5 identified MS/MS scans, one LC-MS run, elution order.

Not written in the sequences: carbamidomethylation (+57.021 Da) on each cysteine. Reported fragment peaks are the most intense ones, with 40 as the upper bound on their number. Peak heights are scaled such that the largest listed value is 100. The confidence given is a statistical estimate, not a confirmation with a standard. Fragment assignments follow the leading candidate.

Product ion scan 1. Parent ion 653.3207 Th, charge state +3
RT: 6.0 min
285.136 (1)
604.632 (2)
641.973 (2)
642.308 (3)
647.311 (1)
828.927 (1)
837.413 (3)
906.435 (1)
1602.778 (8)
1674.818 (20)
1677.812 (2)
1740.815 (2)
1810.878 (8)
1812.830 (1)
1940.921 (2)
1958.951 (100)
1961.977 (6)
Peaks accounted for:
1602.78  y15+
837.41  y16++ +A
1810.88  y17+ +H
285.14  b2+ +FH
1740.82  b16+
906.44  b17++ +A
647.31  precursor-H2O+++
Rank 1: FHAGANVGCGRDHTLFAK
P(correct): 90%
Mass error: +1.3 ppm

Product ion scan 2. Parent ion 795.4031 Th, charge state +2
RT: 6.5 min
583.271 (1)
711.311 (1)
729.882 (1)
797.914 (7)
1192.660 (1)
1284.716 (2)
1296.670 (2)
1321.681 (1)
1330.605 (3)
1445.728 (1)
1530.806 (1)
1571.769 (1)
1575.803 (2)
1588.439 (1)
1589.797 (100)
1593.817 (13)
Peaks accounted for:
1192.66  y10+
729.88  y12++ +HE
711.31  b6+
1330.61  b11+
1589.80  precursor+
Rank 1: MHELAEKNYDVIK
P(correct): 90%
Mass error: -0.2 ppm

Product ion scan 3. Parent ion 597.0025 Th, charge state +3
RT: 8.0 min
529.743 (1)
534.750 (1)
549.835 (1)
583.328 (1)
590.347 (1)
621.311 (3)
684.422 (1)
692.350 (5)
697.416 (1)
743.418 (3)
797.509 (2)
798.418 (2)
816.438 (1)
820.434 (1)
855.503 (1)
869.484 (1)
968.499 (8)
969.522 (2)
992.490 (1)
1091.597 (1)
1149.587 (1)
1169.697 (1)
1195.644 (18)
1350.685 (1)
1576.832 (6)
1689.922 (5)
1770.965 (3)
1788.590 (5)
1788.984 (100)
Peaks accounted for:
621.31  y5+
692.35  y6+ +A
820.43  y7+ +K
992.49  y9+ +GD
1576.83  y14+
1689.92  y15+ +I
684.42  b6+
797.51  b7+ +I
1788.98  precursor+
Rank 1: VIARPFIGDKAGNFQR
P(correct): 90%
Mass error: +3.5 ppm

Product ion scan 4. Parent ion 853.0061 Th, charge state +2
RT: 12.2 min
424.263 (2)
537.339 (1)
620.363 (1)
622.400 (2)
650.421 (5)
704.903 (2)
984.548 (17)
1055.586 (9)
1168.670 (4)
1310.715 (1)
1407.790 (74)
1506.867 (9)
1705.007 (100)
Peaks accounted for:
984.55  y8+
1055.59  y9+ +A
1168.67  y10+ +I
620.36  y11++ +A
1407.79  y13+ +PA
1506.87  y14+ +V
537.34  b6+
650.42  b7+ +I
1705.01  precursor+
Rank 1: VVVPAAIAPEINDKIR
P(correct): 90%
Mass error: +2.5 ppm

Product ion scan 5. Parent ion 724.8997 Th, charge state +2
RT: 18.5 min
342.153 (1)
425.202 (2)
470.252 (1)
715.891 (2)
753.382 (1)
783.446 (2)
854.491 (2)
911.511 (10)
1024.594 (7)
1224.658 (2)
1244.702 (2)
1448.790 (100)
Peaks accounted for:
342.15  y2+ +HW
470.25  y3+ +K
783.45  y6+ +SLI
854.49  y7+ +A
911.51  y8+ +G
1024.59  y9+ +I
1224.66  y11+ +AE
425.20  b4+
753.38  b8+
1244.70  b12+
715.89  precursor-H2O++
1448.79  precursor+
Rank 1: (pyro)-QIAEIGASLIKHW
P(correct): 99%
Mass error: +1.7 ppm

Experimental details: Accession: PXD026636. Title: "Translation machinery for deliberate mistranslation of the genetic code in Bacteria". The material is from Escherichia coli. Sample details: material: affinity-purified GFP-mCherry reporter protein; extract: trypsin and chymotrypsin digest. Proteins were subjected to digestion with trypsin. Tandem mass spectra were obtained on timsTOF Pro.